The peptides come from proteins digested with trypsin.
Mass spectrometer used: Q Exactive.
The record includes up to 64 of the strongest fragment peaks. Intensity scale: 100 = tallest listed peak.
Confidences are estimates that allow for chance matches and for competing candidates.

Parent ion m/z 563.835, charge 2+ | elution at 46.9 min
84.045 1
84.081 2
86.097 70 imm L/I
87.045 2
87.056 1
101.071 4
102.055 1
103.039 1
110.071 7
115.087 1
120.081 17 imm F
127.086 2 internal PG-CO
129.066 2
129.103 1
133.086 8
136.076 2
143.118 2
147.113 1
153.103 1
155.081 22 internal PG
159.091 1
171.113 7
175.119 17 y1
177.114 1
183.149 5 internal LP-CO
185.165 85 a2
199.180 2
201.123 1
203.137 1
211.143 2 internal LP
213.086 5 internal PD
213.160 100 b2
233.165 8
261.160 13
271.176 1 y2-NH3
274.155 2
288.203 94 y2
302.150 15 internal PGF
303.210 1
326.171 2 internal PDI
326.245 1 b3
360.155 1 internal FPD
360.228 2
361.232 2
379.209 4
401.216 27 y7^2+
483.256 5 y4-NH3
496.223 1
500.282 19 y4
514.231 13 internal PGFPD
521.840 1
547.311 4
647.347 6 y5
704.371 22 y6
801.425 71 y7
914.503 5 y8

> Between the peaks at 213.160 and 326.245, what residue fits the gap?
Delta = 113.085; match: leucine or isoleucine (L/I) (residue mass 113.084).

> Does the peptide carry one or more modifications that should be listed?
No, none to report.

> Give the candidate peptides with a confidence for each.
VLLPGFPDIR (secure, 99%)